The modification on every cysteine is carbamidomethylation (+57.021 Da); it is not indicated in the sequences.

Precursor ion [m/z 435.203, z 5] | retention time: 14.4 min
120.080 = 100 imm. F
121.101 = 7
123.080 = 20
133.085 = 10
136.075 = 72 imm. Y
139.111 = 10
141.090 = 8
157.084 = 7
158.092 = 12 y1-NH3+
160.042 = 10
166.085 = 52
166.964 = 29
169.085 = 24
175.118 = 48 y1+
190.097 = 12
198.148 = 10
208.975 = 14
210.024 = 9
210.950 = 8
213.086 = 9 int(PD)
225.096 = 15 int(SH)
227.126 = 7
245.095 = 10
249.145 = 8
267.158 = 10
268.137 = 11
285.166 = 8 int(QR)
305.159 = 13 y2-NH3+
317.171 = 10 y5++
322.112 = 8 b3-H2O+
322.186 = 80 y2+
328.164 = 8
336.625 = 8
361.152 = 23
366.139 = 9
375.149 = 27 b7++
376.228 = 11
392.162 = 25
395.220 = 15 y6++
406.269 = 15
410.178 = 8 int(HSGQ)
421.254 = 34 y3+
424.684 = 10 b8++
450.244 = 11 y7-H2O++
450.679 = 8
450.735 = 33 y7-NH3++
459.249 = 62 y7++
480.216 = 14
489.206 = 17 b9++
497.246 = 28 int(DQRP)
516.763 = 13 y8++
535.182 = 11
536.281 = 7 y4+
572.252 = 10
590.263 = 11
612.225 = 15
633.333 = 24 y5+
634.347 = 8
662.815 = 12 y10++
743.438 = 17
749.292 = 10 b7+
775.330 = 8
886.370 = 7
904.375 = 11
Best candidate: DSHSGQHVEYDQRPDVFR
Assignment confidence: 0.99
Modified residues: none
Formula: C92H134N30O32
Intensity explained: 58%
Residues whose order the peaks leave open: D1-H7

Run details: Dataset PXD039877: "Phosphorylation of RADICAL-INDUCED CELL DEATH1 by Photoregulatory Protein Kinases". Derived from Arabidopsis thaliana. The sample: material: recombinant GST-RCD1 protein; treatment: in vitro kinase assay with GST-PPK3; extract: TiO2 phosphopeptide enrichment. enzyme=trypsin. Fragmentation was carried out by HCD, with Q Exactive HF as the instrument.